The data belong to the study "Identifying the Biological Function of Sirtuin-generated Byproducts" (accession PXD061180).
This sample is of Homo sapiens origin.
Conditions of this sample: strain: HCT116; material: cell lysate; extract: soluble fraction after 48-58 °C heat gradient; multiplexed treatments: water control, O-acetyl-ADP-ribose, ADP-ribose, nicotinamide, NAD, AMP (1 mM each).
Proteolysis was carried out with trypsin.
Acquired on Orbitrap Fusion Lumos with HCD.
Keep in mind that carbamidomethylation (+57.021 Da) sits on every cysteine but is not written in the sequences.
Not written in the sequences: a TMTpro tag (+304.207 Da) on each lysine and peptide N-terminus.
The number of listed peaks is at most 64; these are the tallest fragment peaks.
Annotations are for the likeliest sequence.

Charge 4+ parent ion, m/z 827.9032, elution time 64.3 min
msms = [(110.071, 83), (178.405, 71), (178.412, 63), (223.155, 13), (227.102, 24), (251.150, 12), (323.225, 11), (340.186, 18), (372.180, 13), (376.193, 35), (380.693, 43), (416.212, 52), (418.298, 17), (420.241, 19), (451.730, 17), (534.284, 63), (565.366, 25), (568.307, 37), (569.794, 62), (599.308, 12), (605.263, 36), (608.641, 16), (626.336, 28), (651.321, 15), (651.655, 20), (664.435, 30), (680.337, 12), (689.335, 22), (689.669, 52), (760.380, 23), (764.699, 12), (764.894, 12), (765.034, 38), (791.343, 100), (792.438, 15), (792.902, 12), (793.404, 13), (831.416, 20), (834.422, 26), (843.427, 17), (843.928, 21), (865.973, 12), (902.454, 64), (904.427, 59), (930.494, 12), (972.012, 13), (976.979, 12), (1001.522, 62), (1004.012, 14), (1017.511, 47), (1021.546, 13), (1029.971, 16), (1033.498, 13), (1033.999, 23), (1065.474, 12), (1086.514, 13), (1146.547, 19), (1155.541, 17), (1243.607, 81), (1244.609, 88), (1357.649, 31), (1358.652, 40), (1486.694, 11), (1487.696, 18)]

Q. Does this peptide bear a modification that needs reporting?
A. The answer is no.

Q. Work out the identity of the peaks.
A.
y3 +NSR 376.193
y5 +ND 605.263
y6 +W 791.343
y7 +I 904.427
y8 +L 1017.511
y9 +E 1146.547
y10 +P 1243.607
y11 +N 1357.649
y12 +E 1486.694
b1 +D 420.241
b2 +N 534.284
b4 +PE 760.380
b5 +A 831.416
b6 +A 902.454
b7 +V 1001.522
b8^2 +H 569.794
b9^2 +I 626.336
b12^2 +FEG 792.902
b13^2 +T 843.427
b15^3 +HE 651.321
b16^2 +N 1033.498
b16^3 689.335
b18^3 +PE 764.699
b13-H2O^2 834.422
int HI-CO 223.155
int PE 227.102
int HI 251.150
int PEL 340.186
immonium H 110.071
b15^3+i 651.655
b16^3+i 689.669
b12^2+i 793.404
b13^2+i 843.928
b16^2+i 1033.999
y10+i 1244.609
y11+i 1358.652
y12+i 1487.696

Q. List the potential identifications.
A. DNPEAAVHIFEGTHENPELIWNDNSR (secure, 99%)

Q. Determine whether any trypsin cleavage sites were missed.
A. Missed sites: 0.

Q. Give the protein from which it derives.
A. DnaJ homolog subfamily C member 13 (DNAJC13, O75165), residues 1910 to 1935.